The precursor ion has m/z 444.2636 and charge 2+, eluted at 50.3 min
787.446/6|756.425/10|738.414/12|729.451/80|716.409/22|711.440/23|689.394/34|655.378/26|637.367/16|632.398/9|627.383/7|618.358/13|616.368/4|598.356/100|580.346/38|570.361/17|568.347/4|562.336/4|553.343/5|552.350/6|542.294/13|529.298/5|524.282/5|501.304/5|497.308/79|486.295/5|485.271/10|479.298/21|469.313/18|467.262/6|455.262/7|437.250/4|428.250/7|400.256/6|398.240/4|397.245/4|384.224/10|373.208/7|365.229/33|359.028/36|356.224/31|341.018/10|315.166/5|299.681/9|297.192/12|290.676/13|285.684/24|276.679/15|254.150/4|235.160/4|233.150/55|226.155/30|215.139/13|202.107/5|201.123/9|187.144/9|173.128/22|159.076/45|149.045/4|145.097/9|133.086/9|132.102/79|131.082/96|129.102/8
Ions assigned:
m/z 132.102: y_1
m/z 233.150: y_2
m/z 632.398: y_6
m/z 729.451: y_7
m/z 365.229: y_7^2
m/z 159.076: b_2
m/z 384.224: b_4
m/z 455.262: b_5
m/z 542.294: b_6
m/z 655.378: b_7
m/z 756.425: b_8
m/z 215.139: y_2-18
m/z 486.295: y_5-18
m/z 711.440: y_7-18
m/z 356.224: y_7-18^2
m/z 437.250: b_5-18
m/z 524.282: b_6-18
m/z 637.367: b_7-18
m/z 738.414: b_8-18
m/z 131.082: a_2
m/z 627.383: a_7
m/z 173.128: int(SL-28)
m/z 201.123: int(SL)
m/z 226.155: int(PK)
m/z 297.192: int(APK)
m/z 373.208: int(ASLT)
m/z 400.256: int(KASL)
m/z 497.308: int(PKASL)
m/z 598.356: int(PKASLT)
Candidate sequences:
  SAPKASLTL 99%
Precursor error: +0.3 ppm
Share of listed intensity explained: 68%
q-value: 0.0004
Source protein: Bile acid-CoA:amino acid N-acyltransferase (BAAT, Q14032)
Protein positions: 120-128
Species: Homo sapiens

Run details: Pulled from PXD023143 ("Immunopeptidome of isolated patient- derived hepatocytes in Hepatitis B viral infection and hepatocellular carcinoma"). Species: Homo sapiens. A protease was not used on the sample before the peptides were measured. The instrument was Orbitrap Fusion Lumos, and the fragmentation method was HCD.